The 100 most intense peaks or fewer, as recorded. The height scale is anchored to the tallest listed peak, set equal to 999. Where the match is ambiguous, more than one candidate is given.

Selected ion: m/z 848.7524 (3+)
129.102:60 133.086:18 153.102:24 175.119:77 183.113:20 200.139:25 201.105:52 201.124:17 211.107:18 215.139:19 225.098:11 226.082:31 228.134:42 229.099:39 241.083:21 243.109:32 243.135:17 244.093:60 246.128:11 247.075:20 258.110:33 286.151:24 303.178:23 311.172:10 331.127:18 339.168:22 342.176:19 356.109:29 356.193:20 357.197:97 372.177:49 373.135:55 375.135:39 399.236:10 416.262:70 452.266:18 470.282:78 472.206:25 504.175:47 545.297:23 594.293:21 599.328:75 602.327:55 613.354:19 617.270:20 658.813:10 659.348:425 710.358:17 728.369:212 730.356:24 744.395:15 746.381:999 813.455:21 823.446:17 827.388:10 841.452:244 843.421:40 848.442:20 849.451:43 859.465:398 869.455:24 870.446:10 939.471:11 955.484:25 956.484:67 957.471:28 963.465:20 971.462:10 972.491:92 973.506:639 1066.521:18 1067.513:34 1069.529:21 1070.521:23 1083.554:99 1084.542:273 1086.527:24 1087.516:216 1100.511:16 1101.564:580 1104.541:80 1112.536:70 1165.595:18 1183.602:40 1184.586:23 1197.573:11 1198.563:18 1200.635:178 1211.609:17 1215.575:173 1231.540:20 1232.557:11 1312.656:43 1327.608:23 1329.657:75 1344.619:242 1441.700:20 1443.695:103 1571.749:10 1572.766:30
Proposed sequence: PMKIEEIMDQEVQNLSGGELQR, 0.98
Precursor error: -0.2 ppm | Explained intensity: 86% | Bond coverage: 19 of 21 | Residues whose order the peaks leave open: P1-M2, G18-E19
Peak labels: y1 175.119 | y2 303.178 | y3 416.262 | y5 602.327 | y6 659.348 | y7 746.381 | y8 859.465 | y9 973.506 | y10 1101.564 | y11 1200.635 | y14 1572.766 | b2 229.099 | b3 357.197 | b4 470.282 | b5 599.328 | b6 728.369 | b7 841.452 | b8 972.491 | b9 1087.516 | b10 1215.575 | b11 1344.619 | b12 1443.695 | b13 1571.749 | y2-17 286.151 | y3-17 399.236 | y9-17 956.484 | y10-18 1083.554 | y10-17 1084.542 | y11-17 1183.602 | y12-17 1312.656 | b4-18 452.266 | b6-18 710.358 | b7-18 823.446 | b10-18 1197.573 | b20-18^2+ 1112.536 | a2 201.105 | a7 813.455 | int. LS-18 183.113 | int. VQ-28 200.139 | int. LS 201.124 | int. IE-28 215.139 | int. VQ 228.134 | int. QN 243.109 | int. IE 243.135 | int. DQ 244.093 | int. MD 247.075 | int. QE 258.110 | int. SGGE 331.127 | int. VQN 342.176 | int. QNL 356.193 | int. IEE 372.177 | int. DQE 373.135 | int. MDQ 375.135 | int. DQEV 472.206 | int. MDQE 504.175

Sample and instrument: Species listed for the study: Spodoptera frugiperda and Trichoplusia ni. Cell pellets lysed by sonication in RapiGest, reduced/alkylated, TCA precipitated, LysC/trypsin digested, HLB desalted, offline high-pH RP fractionation into 10 pooled fractions; nanoLC-MS/MS DDA HCD on Orbitrap Fusion Lumos. Recorded for this sample: strain: High Five; material: cells; extract: tryptic peptides, high pH reversed-phase prefractionated; method: MaxQuant Andromeda peak list, HCD FTMS. Protein cleavage by trypsin. Peaks come from MaxQuant's processed lists, in which most multiply charged fragments are given as 1+.